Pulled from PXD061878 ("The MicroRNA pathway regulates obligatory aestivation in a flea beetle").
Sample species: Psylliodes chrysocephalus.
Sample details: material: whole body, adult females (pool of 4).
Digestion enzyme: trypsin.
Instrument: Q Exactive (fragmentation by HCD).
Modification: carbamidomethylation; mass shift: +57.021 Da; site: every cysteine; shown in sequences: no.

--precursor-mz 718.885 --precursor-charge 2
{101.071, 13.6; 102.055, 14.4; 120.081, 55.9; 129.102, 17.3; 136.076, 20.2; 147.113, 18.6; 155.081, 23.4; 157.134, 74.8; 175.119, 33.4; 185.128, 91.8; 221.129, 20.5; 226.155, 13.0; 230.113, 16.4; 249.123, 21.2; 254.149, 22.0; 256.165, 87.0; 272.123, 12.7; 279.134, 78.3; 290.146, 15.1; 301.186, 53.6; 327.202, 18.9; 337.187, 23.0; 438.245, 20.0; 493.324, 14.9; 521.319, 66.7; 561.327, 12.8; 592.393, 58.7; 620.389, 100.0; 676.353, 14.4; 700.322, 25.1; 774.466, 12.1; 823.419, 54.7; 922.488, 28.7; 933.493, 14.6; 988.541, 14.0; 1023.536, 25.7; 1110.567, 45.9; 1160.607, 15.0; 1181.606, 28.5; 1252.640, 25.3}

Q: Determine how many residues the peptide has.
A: The peptide is 14 residues long.

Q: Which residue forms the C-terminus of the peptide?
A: Residue: lysine (K).

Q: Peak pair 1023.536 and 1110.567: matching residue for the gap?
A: A gap of 87.031 fits serine (S), residue mass 87.032.

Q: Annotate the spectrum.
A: {"147.113": "y1", "561.327": "y5", "676.353": "y6", "823.419": "y7", "922.488": "y8", "1023.536": "y9", "1110.567": "y10", "1181.606": "y11", "1252.640": "y12", "185.128": "b2", "256.165": "b3", "327.202": "b4", "129.102": "y1-H2O", "157.134": "a2", "230.113": "internal-AAS", "102.055": "imm(E)", "120.081": "imm(F)"}

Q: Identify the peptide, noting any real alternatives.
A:
* ALAASTVFDEATIK | 99%

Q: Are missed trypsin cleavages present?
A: None present.

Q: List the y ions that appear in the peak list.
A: y1, y5, y6, y7, y8, y9, y10, y11 and y12.

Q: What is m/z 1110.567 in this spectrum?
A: You are looking at y10 at m/z 1110.567, which corresponds to the last 10 residues (STVFDEATIK), charge 1+.

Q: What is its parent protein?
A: 26S proteasome non-ATPase regulatory subunit 5 (PSYICH_LOCUS7374, A0A9P0GAH8), residues 473 to 486.